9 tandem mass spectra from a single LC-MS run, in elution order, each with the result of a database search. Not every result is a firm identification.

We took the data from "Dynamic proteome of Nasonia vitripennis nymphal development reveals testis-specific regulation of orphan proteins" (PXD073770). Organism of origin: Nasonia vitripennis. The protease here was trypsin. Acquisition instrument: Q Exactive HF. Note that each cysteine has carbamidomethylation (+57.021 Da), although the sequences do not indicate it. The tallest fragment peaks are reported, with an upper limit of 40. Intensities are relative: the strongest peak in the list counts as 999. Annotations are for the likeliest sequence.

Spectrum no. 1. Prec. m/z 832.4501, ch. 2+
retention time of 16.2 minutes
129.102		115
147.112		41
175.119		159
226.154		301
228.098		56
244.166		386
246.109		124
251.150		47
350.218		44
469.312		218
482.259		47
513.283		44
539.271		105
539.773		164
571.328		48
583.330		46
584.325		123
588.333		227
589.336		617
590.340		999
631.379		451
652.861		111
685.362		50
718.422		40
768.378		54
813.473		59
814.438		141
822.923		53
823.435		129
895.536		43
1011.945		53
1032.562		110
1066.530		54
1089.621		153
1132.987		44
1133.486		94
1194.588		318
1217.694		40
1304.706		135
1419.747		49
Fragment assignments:
* 147.112 = y_1
* 244.166 = y_2
* 469.312 = y_4
* 895.536 = y_8
* 1089.621 = y_10
* 1217.694 = y_11
* 1304.706 = y_12
* 652.861 = y_12++
* 246.109 = b_3
* 768.378 = b_8
* 1066.530 = b_11
* 1194.588 = b_12
* 1419.747 = b_14
* 129.102 = y_1-H2O
* 226.154 = y_2-H2O
* 228.098 = b_3-H2O
* 823.435 = prec-NH3++
Sequences that fit:
- SSAISQGHANLQPKPK isolated at M+1 (99%)
PTMs: none | Chemical formula: C71H119N23O23 | Explained intensity: 38% | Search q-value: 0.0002 | Residues the ladder does not order: S1-A3, G7-H8, A9-L11, P13-K14

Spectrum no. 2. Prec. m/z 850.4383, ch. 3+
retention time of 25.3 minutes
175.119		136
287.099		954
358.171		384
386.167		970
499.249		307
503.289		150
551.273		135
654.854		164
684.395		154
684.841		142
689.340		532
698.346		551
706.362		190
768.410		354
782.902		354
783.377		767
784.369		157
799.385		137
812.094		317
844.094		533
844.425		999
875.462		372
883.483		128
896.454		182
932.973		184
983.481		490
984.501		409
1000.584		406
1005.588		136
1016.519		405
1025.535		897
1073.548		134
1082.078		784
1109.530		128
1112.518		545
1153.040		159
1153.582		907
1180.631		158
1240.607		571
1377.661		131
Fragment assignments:
* 896.454 = y_9
* 983.481 = y_10
* 1112.518 = y_11
* 684.841 = y_13++
* 782.902 = y_15++
* 875.462 = y_17++
* 932.973 = y_18++
* 1025.535 = y_20++
* 1082.078 = y_21++
* 287.099 = b_3
* 386.167 = b_4
* 499.249 = b_5
* 799.385 = b_8
* 984.501 = b_10
* 1180.631 = b_12
* 883.483 = b_17++
* 1016.519 = y_20-H2O++
* 1073.548 = y_21-NH3++
* 358.171 = a_4
* 844.094 = prec-H2O+++
* 844.425 = prec-NH3+++
Sequences that fit:
- DGNVIGKDGKPVKQESLGSNGSYAK isolated at M+1 (90%)
PTMs: none | Chemical formula: C108H178N32O39 | Explained intensity: 61% | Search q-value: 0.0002 | Residues the ladder does not order: D1-N3, G6-K7, G9-K10, P11-V12, K13-Q14, G18-K25

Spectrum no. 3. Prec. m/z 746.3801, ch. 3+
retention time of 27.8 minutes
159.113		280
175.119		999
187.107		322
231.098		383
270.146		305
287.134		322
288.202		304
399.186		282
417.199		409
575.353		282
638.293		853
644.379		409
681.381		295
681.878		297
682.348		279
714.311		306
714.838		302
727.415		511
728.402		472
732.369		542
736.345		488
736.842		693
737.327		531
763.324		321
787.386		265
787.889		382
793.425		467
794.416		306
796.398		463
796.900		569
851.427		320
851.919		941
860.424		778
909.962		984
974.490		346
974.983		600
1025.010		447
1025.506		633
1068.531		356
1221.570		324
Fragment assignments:
* 732.369 = y_14++
* 796.398 = y_15++
* 860.424 = y_16++
* 909.962 = y_17++
* 974.490 = y_18++
* 1025.010 = y_19++
* 1068.531 = y_20++
* 187.107 = b_2
* 417.199 = b_4
* 787.386 = y_15-H2O++
* 787.889 = y_15-NH3++
* 851.427 = y_16-H2O++
* 851.919 = y_16-NH3++
* 270.146 = b_3-H2O
* 399.186 = b_4-H2O
* 159.113 = a_2
* 231.098 = int. TE
* 287.134 = int. ATN
* 796.900 = y_15++ 13C
* 974.983 = y_18++ 13C
* 1025.506 = y_19++ 13C
Sequences that fit:
- VSTEVQQTAEDTKDKATNAAK isolated at M+2 (90%)
PTMs: none | Chemical formula: C91H155N27O38 | Explained intensity: 54% | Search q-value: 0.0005 | Residues the ladder does not order: T8-K21

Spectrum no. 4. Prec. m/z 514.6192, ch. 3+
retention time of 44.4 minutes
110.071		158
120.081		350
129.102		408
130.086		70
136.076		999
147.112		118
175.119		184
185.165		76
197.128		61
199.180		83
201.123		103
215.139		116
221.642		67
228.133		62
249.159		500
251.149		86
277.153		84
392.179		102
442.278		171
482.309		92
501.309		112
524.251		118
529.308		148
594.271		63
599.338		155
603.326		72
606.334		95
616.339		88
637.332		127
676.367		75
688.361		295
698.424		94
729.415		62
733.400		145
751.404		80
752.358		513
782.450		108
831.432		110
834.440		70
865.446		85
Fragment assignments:
* 175.119 = y_1
* 442.278 = y_4
* 221.642 = y_4++
* 529.308 = y_5
* 676.367 = y_6
* 733.400 = y_7
* 834.440 = y_8
* 110.071 = imm. H
* 120.081 = imm. F
Sequences that fit:
- KHEITVTGFSPLGR (90%)
PTMs: none | Chemical formula: C69H112N20O20 | Explained intensity: 21% | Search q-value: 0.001 | Residues the ladder does not order: K1-V6, P11-G13

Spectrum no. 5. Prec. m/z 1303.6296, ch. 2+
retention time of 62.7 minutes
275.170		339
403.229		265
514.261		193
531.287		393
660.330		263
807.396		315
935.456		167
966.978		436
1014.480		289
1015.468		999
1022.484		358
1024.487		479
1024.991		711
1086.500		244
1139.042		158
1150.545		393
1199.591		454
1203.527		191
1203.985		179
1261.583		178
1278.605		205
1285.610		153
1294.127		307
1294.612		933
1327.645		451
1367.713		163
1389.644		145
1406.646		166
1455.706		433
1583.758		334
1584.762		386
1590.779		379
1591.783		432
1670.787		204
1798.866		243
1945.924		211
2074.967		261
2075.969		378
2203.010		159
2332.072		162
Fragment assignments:
* 275.170 = y_3
* 403.229 = y_4
* 531.287 = y_5
* 660.330 = y_6
* 807.396 = y_7
* 935.456 = y_8
* 1022.484 = y_9
* 1150.545 = y_11
* 1278.605 = y_12
* 1406.646 = y_13
* 1590.779 = y_15
* 966.978 = y_18++
* 1024.487 = y_19++
* 1015.468 = b_9
* 1086.500 = b_10
* 1199.591 = b_11
* 1327.645 = b_12
* 1455.706 = b_13
* 1583.758 = b_15
* 1670.787 = b_16
* 1798.866 = b_17
* 1945.924 = b_18
* 2074.967 = b_19
* 2203.010 = b_20
* 514.261 = y_5-NH3
* 1261.583 = y_12-NH3
* 1389.644 = y_13-NH3
* 1294.127 = prec-H2O++
* 1294.612 = prec-NH3++
* 1024.991 = y_19++ 13C
* 1584.762 = b_15 13C
* 1591.783 = y_15 13C
* 2075.969 = b_19 13C
Sequences that fit:
- LSELDDRADALQQGASQFEQQAGK isolated at M+1 (99%)
PTMs: none | Chemical formula: C108H173N33O42 | Explained intensity: 90% | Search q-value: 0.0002 | Residues the ladder does not order: L1-D5, R7-D9, G14-A15, A22-K24

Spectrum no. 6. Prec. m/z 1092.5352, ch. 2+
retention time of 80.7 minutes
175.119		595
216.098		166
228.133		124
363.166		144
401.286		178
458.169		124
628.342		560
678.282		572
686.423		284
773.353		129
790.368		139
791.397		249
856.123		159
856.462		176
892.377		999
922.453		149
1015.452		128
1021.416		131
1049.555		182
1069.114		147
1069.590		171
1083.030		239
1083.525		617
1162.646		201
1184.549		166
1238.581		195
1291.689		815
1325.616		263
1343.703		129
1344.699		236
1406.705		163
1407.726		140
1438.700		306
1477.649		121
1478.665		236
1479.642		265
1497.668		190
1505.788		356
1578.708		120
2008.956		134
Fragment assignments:
* 175.119 = y_1
* 401.286 = y_3
* 686.423 = y_6
* 1049.555 = y_9
* 1162.646 = y_10
* 1291.689 = y_11
* 1406.705 = y_12
* 1505.788 = y_13
* 678.282 = b_5
* 892.377 = b_7
* 1021.416 = b_8
* 1497.668 = b_12
* 2008.956 = b_17
* 1479.642 = b_12-H2O
* 1578.708 = b_13-H2O
* 1083.030 = prec-H2O++
* 1083.525 = prec-NH3++
Sequences that fit:
- YNREDVDELSFEVGEIIR isolated at M+1 (90%)
PTMs: none | Chemical formula: C95H147N25O34 | Explained intensity: 58% | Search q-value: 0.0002 | Residues the ladder does not order: Y1-D5, S10-E12, V13-E15

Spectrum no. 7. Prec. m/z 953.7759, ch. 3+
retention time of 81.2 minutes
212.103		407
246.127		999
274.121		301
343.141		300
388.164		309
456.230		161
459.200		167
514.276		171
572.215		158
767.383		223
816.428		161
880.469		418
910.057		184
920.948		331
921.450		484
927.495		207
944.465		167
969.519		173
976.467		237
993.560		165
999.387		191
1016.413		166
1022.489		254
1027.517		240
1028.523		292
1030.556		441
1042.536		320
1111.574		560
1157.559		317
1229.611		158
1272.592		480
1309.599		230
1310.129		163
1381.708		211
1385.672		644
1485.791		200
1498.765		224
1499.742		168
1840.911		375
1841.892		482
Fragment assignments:
* 1042.536 = y_10
* 1157.559 = y_11
* 1272.592 = y_12
* 1385.672 = y_13
* 1498.765 = y_14
* 920.948 = y_17++
* 274.121 = b_2
* 388.164 = b_3
* 459.200 = b_4
* 1016.413 = b_8
* 456.230 = y_8-NH3++
* 976.467 = y_18-NH3++
* 999.387 = b_8-NH3
* 246.127 = a_2
* 212.103 = int. PN
* 343.141 = int. PNM
* 921.450 = y_17++ 13C
Sequences that fit:
- CINAENWQPNMILDDGGDATHLMLK isolated at M+3 (60%)
- CINAENWQPN[Deamidated]MILDDGGDATHLMLK isolated at M+2 (20%)
- CINAEN[Deamidated]WQPNMILDDGGDATHLMLK isolated at M+2 (5%)

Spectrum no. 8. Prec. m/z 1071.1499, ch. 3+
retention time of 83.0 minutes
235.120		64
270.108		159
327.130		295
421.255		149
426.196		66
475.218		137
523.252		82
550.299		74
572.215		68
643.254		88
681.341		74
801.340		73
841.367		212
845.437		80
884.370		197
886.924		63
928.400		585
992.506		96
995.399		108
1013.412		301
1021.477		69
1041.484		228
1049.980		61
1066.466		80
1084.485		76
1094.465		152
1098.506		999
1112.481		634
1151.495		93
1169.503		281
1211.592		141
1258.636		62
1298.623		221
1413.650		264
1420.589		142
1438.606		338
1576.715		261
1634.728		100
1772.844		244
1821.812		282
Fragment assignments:
* 421.255 = y_3
* 550.299 = y_4
* 681.341 = y_5
* 841.367 = y_6
* 928.400 = y_7
* 1041.484 = y_8
* 1098.506 = y_9
* 1211.592 = y_10
* 1298.623 = y_11
* 1413.650 = y_12
* 1576.715 = y_13
* 1772.844 = y_15
* 886.924 = y_15++
* 1021.477 = y_18++
* 1049.980 = y_19++
* 235.120 = b_2
* 884.370 = b_7
* 1013.412 = b_8
* 1112.481 = b_9
* 1169.503 = b_10
* 1438.606 = b_13
* 1634.728 = b_15
* 327.130 = b_5-H2O++
* 995.399 = b_8-H2O
* 1094.465 = b_9-H2O
* 1151.495 = b_10-H2O
* 1420.589 = b_13-H2O
* 1084.485 = a_9
* 270.108 = int. PGD
* 475.218 = int. DPVY
Sequences that fit:
- HPECFNVEVGPGDPVYDSLGLSCMEFVR isolated at M+1 (99%)
PTMs: only the fixed ones | Chemical formula: C140H208N36O45S3 | Explained intensity: 87% | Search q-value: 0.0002 | Residues the ladder does not order: H1-P2, E3-V7, P11-D13, P14-V15, F26-R28

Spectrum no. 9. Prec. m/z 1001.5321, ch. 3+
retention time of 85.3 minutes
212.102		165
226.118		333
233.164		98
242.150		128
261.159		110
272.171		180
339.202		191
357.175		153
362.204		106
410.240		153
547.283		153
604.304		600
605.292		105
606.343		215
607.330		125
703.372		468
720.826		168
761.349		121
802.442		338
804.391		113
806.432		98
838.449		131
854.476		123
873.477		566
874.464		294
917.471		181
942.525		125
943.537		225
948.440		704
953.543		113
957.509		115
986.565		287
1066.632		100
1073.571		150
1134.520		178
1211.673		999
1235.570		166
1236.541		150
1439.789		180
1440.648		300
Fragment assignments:
* 362.204 = y_4
* 547.283 = y_6
* 604.304 = y_7
* 703.372 = y_8
* 802.442 = y_9
* 873.477 = y_10
* 986.565 = y_11
* 1211.673 = y_13
* 606.343 = y_13++
* 1439.789 = y_15
* 242.150 = b_2
* 357.175 = b_3
* 804.391 = b_7
* 917.471 = b_8
* 1073.571 = b_10
* 226.118 = int. PQ
* 339.202 = int. LPQ
* 410.240 = int. PQIA
Sequences that fit:
- LQDAFTQLGVTM[Oxidation]QLDLPQIAVVGGQSAGK isolated at M+1 (98%)
PTMs: oxidation on M12 | Chemical formula: C131H217N35O43S | Explained intensity: 58% | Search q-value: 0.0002 | Residues the ladder does not order: L1-Q2, A4-Q7, G9-V10, T11-L14, D15-L16, P17-Q18, G24-Q25, S26-K29